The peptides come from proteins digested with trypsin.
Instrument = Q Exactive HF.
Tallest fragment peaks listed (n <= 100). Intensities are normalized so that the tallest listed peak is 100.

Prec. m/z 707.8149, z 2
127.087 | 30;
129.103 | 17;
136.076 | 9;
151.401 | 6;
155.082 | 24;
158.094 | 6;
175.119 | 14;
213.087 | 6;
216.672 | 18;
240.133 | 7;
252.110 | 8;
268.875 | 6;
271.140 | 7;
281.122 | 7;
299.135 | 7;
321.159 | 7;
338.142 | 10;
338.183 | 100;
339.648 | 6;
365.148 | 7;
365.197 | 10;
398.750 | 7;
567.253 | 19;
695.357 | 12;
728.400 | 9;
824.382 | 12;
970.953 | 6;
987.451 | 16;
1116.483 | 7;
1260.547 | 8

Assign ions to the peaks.
127.087	a2
136.076	imm Y
155.082	b2
158.094	y1-17
175.119	y1
271.140	a4
281.122	b4-18
299.135	b4
321.159	y2-17
338.183	y2
567.253	y5
695.357	y6
824.382	y7
987.451	y8
1116.483	y9
1260.547	y11

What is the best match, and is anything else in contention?
GPGSEYEKGGDYR (high)

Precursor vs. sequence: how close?
A theoretical m/z of 707.8153 puts the error at -0.6 ppm.